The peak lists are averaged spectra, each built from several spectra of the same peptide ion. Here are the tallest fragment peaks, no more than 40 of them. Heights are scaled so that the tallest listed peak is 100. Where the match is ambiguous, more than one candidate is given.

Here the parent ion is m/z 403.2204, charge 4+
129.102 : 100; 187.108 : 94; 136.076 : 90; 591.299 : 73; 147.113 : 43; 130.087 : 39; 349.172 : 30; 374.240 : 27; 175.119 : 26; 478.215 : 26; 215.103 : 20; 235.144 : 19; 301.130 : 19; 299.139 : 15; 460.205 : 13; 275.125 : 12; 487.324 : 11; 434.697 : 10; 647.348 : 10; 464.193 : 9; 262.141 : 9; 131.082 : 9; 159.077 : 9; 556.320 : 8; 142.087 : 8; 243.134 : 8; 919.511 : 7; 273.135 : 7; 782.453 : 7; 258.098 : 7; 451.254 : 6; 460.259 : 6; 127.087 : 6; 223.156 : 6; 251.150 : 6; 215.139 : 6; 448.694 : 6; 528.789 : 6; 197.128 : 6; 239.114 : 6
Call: KVYYHHTGHIGGIK [0.99]
Monoisotopic mass: 1608.8525 Da; Protein's organism: Escherichia coli; Order taken from the database: K1-Y4, T7-H9, G11-I13
Ions assigned:
129.102 : 100 y1-H2O; 187.108 : 94 n/a; 136.076 : 90 imm Y; 591.299 : 73 n/a; 147.113 : 43 y1; 130.087 : 39 y1-NH3; 349.172 : 30 n/a; 374.240 : 27 y4; 175.119 : 26 n/a; 478.215 : 26 n/a; 215.103 : 20 n/a; 235.144 : 19 n/a; 301.130 : 19 internal YH; 299.139 : 15 n/a; 460.205 : 13 n/a; 275.125 : 12 internal HH; 487.324 : 11 y5; 434.697 : 10 n/a; 647.348 : 10 n/a; 464.193 : 9 internal YYH; 262.141 : 9 n/a; 131.082 : 9 internal TG-CO; 159.077 : 9 internal TG; 556.320 : 8 n/a; 142.087 : 8 n/a; 243.134 : 8 n/a; 919.511 : 7 y9; 273.135 : 7 internal YH-CO; 782.453 : 7 y8; 258.098 : 7 n/a; 451.254 : 6 y9-H2O 2+; 460.259 : 6 y9 2+; 127.087 : 6 n/a; 223.156 : 6 internal HI-CO; 251.150 : 6 internal HI; 215.139 : 6 n/a; 448.694 : 6 n/a; 528.789 : 6 y10 2+; 197.128 : 6 n/a; 239.114 : 6 internal HT

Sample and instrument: The analysed material came from Escherichia coli. Fragmentation = HCD.